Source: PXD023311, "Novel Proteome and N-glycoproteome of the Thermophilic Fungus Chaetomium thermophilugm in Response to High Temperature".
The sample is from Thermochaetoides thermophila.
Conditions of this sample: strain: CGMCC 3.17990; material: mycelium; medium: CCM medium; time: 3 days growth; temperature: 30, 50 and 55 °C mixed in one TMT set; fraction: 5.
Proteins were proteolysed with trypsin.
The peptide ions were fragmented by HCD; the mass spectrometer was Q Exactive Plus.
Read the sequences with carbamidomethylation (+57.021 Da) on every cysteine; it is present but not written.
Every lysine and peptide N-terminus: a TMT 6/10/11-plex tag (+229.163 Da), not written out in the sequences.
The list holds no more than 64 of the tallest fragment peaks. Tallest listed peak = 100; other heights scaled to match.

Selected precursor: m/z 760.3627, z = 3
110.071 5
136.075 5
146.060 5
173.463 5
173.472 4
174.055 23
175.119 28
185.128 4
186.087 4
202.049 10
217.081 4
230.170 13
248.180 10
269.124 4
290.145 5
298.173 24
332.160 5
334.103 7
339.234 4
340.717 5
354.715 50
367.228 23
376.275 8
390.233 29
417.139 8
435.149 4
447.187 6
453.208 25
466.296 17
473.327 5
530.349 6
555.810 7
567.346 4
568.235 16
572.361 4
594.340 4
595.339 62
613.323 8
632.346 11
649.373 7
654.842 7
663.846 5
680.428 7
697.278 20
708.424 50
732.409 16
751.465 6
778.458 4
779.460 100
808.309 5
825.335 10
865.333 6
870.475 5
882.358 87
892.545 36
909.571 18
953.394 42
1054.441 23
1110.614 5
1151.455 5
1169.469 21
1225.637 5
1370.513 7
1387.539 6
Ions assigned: y1 +R 175.119, y2 +D 290.145, y3 +Y 453.208, y4 +D 568.235, y5 +E 697.278, y6 +Q 825.335, y7 +G 882.358, y8 +A 953.394, y9 +T 1054.441, y10 +D 1169.469, y11 +W(diox) 1387.539, b1 +H 367.228, b2 +V 466.296, b3 +E 595.339, b3 2+ 298.173, b4 +L 708.424, b4 2+ 354.715, b5 +A 779.460, b5 2+ 390.233, b6 +L 892.545, b7 +W(diox) 1110.614, b7 2+ 555.810, b8 +D 1225.637, b8 2+ 613.323, b9 2+ +T 663.846, y6-NH3 808.309, y7-NH3 865.333, y10-H2O 1151.455, y11-NH3 1370.513, b9-H2O 2+ 654.842, a1 339.234, a3 567.346, a4 680.428, a5 751.465, int(LA) 185.128, int(GQ) 186.087, int(DT) 217.081, int(LW(diox)) 332.160, int(W(diox)D) 334.103, int(W(diox)DT-H2O) 417.139, int(W(diox)DT) 435.149, int(LW(diox)D) 447.187, H immonium 110.071, Y immonium 136.075, cleaved tag 230.170
Possible identities:
  HVELALW(diox)DTAGQEDYDR	0.90
Molecular formula: C96[13C]4H148N25[15N]O35 | Calculated monoisotopic mass: 2278.0705 Da | Source protein: GTP-binding protein rho1-like protein (CTHT_0013650, G0S1H8) | Residues: 53-69 | Protein's organism: Chaetomium thermophilum | Order not fixed by the main ion series: none